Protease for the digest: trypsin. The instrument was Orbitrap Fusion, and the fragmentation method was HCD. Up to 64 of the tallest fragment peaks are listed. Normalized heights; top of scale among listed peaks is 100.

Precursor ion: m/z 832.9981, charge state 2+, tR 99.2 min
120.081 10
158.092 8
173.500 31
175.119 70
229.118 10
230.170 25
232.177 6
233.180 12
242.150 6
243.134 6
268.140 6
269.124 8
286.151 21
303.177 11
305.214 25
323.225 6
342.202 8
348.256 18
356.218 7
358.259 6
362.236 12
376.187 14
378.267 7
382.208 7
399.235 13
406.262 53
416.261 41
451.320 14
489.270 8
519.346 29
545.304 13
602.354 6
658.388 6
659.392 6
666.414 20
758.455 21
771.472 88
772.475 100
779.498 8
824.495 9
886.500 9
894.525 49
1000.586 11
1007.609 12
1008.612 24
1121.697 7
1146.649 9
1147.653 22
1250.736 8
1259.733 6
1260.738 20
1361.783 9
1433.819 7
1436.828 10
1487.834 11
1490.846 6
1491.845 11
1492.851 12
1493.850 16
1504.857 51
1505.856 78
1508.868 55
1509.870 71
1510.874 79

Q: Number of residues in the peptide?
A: The peptide has 11 residues.

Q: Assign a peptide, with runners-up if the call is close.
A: {"[TMTpro]-TIFLDLIELQR": 0.99}

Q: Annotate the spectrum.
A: 120.081: Imm-F | 158.092: y1-17 | 175.119: y1 | 286.151: y2-17 | 303.177: y2 | 305.214: tag ion | 342.202: internal LDL | 356.218: internal LIE | 376.187: internal FLD | 378.267: a1 | 399.235: y3-17 | 406.262: b1 | 416.261: y3 | 489.270: internal IFLD | 519.346: b2 | 545.304: y4 | 658.388: y5 | 666.414: b3 | 771.472: y6 | 779.498: b4 | 886.500: y7 | 894.525: b5 | 1007.609: b6 | 1146.649: y9 | 1259.733: y10

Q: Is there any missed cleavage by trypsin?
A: No site was missed.

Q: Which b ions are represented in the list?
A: b1, b2, b3, b4, b5 and b6.

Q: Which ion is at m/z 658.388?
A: m/z 658.388, ion y5, the last 5 residues (IELQR), charge 1+.

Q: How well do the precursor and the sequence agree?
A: Theoretical m/z = 832.9990, thus error = -1.0 ppm.